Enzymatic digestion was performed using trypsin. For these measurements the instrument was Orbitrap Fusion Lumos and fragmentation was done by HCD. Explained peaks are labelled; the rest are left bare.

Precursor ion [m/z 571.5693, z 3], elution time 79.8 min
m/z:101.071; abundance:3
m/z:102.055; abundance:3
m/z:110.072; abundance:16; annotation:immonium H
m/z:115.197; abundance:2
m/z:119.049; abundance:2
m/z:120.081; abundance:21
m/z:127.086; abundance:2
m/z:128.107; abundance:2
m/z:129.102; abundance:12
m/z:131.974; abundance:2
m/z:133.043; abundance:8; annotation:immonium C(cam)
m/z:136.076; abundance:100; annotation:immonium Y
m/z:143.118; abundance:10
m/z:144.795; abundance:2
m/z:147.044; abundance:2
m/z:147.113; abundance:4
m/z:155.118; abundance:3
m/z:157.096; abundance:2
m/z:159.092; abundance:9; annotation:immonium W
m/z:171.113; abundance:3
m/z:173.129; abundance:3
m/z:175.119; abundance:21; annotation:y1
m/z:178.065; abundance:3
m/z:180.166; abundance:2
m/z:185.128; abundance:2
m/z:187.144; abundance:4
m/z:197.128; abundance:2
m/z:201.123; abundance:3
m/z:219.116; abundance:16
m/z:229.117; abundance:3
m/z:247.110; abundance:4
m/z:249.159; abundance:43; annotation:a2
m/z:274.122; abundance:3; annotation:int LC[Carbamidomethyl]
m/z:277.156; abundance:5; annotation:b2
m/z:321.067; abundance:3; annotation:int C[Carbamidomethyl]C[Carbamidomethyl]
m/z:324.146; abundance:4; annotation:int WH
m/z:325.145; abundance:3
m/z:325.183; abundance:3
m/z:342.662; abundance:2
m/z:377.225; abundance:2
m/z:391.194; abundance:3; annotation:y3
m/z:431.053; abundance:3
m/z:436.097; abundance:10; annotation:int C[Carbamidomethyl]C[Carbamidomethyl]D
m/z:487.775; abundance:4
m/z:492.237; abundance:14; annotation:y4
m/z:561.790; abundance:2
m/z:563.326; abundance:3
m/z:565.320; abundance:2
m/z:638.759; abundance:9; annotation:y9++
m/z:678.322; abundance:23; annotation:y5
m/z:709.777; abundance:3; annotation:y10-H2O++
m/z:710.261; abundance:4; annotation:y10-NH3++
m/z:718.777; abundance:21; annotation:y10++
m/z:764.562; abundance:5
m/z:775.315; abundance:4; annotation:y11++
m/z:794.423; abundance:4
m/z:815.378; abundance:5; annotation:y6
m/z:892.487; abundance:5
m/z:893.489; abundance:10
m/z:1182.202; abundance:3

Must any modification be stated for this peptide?
Yes, this peptide carries carbamidomethylation on C3 and carbamidomethylation on C4.

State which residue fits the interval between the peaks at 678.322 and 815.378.
Peak-to-peak difference 137.056; matches histidine (H), residue mass 137.059.

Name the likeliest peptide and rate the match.
YLC[Carbamidomethyl]C[Carbamidomethyl]DWHWTTDR
Conf.: 99%